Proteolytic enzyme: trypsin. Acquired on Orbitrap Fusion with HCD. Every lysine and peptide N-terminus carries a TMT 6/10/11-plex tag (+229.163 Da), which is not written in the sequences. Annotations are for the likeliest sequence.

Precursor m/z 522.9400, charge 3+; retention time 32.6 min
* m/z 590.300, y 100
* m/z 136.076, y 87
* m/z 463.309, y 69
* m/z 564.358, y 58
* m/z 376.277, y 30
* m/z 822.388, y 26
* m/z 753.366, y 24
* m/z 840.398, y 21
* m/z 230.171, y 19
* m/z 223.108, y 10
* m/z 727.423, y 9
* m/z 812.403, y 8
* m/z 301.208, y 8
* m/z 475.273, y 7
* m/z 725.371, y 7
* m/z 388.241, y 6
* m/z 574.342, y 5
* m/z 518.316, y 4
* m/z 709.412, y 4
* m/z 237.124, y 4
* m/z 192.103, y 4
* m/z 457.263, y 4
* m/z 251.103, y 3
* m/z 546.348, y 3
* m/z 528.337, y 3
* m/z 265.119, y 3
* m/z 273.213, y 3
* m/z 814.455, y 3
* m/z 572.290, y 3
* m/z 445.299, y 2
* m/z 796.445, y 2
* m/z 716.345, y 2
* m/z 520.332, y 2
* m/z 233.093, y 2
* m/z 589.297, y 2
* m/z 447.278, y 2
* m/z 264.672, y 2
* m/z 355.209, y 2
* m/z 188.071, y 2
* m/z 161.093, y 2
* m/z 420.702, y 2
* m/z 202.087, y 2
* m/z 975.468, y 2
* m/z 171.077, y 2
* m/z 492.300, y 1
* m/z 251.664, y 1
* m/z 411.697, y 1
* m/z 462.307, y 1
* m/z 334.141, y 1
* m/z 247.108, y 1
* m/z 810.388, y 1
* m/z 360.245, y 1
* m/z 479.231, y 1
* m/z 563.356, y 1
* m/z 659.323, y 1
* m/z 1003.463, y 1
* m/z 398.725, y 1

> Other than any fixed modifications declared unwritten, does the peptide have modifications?
No, there is none to report.

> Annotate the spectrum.
376.28 = y1+, 463.31 = y2+, 564.36 = y3+, 727.42 = y4+, 814.46 = y5+, 301.21 = b1+, 388.24 = b2+, 475.27 = b3+, 590.30 = b4+, 753.37 = b5+, 840.40 = b6+, 1003.46 = b7+, 445.30 = y2-H2O+, 546.35 = y3-H2O+, 709.41 = y4-H2O+, 355.21 = y4-H2O++, 796.45 = y5-H2O+, 398.73 = y5-H2O++, 457.26 = b3-H2O+, 572.29 = b4-H2O+, 822.39 = b6-H2O+, 273.21 = a1+, 360.25 = a2+, 447.28 = a3+, 725.37 = a5+, 812.40 = a6+, 975.47 = a7+, 223.11 = internal-YS-CO, 233.09 = internal-YS-H2O, 237.12 = internal-YT-CO, 247.11 = internal-YT-H2O, 251.10 = internal-YS, 265.12 = internal-YT, 136.08 = Y immonium, 230.17 = cleaved tag

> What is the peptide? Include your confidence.
#1 ASSDYSYTSK	99%

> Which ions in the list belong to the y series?
y1, y2, y3, y4 and y5.